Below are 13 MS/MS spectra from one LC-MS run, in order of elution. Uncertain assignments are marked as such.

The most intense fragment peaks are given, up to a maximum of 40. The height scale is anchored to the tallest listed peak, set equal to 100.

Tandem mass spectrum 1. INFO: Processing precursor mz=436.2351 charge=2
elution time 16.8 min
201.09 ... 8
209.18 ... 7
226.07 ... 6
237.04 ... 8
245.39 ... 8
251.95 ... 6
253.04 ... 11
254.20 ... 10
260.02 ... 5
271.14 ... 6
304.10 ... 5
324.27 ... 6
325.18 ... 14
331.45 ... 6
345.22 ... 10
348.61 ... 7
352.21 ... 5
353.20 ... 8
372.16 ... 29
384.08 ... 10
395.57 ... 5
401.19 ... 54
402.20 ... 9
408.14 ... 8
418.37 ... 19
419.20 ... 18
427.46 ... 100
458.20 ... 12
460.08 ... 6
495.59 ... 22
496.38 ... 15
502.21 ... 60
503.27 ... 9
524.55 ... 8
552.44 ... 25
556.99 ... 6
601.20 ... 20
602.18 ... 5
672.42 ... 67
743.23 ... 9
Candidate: QAAVTPER, 0.95
Share of listed intensity explained: 62%
Bond coverage: 6 of 7
Species: Bacillus subtilis
Assignments:
b3-H2O+ 253.04
b3+ 271.14
y2+ 304.10
b4-H2O+ 352.21
b4-NH3+ 353.20
y7++ 372.16
y3-NH3+ 384.08
y3+ 401.19
y3+ M+1 402.20
p-H2O++ 427.46
y4+ 502.21
y4+ M+1 503.27
y5+ 601.20
y5+ M+1 602.18
y6+ 672.42
y7+ 743.23

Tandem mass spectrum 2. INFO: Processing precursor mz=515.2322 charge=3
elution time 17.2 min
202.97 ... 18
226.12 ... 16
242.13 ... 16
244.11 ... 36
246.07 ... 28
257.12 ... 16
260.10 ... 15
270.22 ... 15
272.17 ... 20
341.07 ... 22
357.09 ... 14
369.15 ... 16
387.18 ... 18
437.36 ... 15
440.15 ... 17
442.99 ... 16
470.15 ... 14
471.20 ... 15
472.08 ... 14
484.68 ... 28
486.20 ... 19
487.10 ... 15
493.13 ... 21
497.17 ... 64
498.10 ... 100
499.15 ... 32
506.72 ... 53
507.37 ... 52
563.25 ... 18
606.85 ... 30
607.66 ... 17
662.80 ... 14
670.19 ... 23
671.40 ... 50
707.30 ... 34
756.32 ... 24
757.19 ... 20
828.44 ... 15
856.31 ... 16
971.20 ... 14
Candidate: MAESGTASEYRGER, 0.90
Share of listed intensity explained: 19%
Bond coverage: 6 of 13
Species: Bacillus subtilis
Assignments:
b2+ 202.97
y9+++ 357.09
y8++ 484.68
y10++ 563.25
y11++ 606.85
y12++ 671.40
y13++ 707.30

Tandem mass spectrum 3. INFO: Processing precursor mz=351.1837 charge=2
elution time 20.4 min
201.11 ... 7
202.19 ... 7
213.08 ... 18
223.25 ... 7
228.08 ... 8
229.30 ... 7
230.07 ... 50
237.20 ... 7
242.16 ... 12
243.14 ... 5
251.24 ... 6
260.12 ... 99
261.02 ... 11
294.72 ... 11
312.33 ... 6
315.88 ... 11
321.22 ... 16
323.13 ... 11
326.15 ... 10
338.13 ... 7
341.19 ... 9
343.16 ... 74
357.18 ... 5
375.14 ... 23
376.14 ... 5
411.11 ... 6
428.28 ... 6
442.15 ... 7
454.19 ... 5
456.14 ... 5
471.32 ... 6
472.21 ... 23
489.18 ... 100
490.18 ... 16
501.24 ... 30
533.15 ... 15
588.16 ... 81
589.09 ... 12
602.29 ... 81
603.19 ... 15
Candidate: unknown

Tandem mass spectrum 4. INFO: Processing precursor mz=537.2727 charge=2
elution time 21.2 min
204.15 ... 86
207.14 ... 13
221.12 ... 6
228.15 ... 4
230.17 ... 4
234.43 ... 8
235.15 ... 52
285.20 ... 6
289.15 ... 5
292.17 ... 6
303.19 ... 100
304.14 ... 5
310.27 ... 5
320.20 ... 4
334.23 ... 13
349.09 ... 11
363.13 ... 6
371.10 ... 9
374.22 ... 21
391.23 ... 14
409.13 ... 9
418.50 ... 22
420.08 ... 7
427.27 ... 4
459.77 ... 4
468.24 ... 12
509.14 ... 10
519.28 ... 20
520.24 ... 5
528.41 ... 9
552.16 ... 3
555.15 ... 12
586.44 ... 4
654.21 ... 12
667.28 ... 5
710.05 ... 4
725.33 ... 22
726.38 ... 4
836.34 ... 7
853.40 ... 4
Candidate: unknown

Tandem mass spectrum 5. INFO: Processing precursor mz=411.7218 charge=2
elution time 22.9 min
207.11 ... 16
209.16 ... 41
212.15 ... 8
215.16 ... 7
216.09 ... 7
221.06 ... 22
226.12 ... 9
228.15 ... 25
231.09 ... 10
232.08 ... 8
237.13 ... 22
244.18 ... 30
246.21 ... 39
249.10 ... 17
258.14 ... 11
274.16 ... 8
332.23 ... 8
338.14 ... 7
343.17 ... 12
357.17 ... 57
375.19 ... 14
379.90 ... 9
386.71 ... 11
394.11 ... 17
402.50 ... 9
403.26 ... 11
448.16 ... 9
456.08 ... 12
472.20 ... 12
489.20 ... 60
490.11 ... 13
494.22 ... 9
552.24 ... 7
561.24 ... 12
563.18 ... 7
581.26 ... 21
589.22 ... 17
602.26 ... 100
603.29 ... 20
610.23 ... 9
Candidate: GYINEVK, 0.75
Assignments:
b2+ 221.06
y2-H2O+ 228.15
y2+ 246.21
y3-H2O+ 357.17
y3+ 375.19
b4+ 448.16
y4-NH3+ 472.20
y4+ 489.20
y4+ M+1 490.11
y5+ 602.26
y5+ M+1 603.29

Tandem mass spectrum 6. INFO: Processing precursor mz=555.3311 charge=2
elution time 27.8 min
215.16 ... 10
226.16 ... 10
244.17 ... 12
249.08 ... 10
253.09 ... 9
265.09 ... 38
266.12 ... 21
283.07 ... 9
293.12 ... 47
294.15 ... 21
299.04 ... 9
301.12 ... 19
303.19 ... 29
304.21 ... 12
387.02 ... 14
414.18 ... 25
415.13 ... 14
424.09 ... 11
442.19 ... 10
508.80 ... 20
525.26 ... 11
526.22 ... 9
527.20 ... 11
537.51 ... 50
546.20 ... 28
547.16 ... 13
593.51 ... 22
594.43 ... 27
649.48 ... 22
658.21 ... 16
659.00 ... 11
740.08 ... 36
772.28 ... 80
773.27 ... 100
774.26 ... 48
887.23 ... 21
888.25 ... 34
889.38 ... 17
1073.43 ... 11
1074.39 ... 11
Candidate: unassigned

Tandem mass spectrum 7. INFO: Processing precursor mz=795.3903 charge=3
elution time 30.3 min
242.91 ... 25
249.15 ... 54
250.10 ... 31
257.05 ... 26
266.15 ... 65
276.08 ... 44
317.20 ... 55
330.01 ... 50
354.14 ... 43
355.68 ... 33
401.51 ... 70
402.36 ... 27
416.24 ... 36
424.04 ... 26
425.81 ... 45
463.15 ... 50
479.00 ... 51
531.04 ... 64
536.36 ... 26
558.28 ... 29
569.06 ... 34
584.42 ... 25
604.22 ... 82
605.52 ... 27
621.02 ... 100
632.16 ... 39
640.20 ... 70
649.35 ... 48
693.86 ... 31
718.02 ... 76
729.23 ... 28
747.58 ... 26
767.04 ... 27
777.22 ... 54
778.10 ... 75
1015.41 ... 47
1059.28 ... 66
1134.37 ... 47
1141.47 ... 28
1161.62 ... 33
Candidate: no confident match

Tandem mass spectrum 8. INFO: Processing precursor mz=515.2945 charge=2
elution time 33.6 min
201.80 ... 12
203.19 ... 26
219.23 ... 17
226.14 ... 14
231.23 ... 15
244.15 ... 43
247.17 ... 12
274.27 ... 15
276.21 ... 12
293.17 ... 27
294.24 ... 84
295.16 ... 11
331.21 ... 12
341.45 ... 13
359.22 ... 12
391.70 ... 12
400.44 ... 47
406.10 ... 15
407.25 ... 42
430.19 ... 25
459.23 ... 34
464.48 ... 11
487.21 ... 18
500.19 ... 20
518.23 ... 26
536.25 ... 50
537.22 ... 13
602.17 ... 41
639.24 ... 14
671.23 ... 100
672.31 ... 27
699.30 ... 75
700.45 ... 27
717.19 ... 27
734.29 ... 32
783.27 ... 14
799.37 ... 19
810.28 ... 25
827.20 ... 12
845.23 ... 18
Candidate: no confident match

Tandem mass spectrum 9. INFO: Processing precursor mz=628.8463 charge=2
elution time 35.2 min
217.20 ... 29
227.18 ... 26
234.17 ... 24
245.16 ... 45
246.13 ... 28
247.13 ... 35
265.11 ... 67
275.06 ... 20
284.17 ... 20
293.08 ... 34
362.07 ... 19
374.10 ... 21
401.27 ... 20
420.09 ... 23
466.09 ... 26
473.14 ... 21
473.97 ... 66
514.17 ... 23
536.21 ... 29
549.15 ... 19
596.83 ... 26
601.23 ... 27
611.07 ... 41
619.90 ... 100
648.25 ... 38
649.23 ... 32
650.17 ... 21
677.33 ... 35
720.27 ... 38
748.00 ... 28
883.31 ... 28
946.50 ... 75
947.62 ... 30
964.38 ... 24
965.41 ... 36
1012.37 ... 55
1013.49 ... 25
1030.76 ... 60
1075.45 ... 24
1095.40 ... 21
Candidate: no reliable match

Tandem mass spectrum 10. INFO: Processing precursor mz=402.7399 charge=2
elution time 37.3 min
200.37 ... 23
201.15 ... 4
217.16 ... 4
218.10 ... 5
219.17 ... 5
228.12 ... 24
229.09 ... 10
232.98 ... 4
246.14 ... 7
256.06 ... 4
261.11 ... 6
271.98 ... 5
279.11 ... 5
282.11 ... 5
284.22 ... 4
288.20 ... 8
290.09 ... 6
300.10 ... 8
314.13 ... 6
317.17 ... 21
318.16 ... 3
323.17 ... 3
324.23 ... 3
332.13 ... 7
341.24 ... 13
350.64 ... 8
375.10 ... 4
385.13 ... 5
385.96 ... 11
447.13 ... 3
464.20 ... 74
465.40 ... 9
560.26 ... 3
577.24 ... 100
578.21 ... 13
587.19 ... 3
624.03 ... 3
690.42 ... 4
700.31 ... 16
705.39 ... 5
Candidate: NLLFAAR, 0.90
Share of listed intensity explained: 59%
Bond coverage: 5 of 6
Species: Bacillus subtilis
Assignments:
b2+ 228.12
y2+ 246.14
y3-NH3+ 300.10
y3+ 317.17
b3-H2O+ 323.17
b3+ 341.24
y4+ 464.20
y5-NH3+ 560.26
y5+ 577.24
y5+ M+1 578.21
y6+ 690.42

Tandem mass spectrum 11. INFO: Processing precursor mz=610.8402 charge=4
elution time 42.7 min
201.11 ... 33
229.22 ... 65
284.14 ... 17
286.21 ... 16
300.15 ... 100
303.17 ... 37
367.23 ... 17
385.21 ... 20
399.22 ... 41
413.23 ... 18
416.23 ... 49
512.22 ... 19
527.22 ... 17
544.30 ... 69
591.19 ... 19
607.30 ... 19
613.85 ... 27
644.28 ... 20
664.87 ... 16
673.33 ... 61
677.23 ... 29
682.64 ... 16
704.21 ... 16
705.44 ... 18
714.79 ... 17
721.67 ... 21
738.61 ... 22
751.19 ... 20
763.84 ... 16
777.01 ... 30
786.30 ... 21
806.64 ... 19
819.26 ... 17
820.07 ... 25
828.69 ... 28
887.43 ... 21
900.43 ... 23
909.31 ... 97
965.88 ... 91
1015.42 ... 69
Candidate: not identified

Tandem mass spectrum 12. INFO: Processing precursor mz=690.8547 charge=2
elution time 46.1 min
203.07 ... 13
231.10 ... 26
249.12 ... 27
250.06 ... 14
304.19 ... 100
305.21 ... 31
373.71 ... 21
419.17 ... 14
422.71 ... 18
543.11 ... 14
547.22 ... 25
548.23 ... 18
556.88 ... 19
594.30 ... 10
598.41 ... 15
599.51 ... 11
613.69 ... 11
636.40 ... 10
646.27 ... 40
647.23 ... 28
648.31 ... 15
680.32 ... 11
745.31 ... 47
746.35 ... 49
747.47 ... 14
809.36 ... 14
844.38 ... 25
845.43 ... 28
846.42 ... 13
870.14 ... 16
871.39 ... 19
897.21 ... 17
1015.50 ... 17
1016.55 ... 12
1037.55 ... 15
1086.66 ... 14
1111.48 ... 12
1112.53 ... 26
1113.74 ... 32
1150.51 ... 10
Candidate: TELDIETYLQR, 0.75
Assignments:
a2+ 203.07
b2+ 231.10
y5+ 680.32
y6+ 809.36
y8+ 1037.55
y9+ 1150.51

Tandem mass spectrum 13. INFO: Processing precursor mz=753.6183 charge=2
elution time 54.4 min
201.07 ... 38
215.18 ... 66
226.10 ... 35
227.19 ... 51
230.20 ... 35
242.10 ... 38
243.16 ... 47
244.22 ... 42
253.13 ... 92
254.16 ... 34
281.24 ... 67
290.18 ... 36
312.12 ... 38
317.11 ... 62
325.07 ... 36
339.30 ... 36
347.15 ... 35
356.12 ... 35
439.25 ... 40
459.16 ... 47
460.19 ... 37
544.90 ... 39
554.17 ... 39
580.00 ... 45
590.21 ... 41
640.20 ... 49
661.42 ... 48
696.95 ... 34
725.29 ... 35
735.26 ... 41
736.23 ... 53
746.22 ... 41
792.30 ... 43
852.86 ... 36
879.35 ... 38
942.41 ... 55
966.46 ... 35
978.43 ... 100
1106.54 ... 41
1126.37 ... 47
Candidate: unidentified

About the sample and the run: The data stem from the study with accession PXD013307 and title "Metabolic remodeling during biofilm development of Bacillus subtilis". Sample from Bacillus subtilis subsp. subtilis NCIB 3610 = ATCC 6051 = DSM 10. Sample details: strain: NCIB 3610; material: pellicle biofilm cells; time: 32 h. Protease used: trypsin. Fragmentation method: HCD. Fragment tolerance: 0.5 m/z.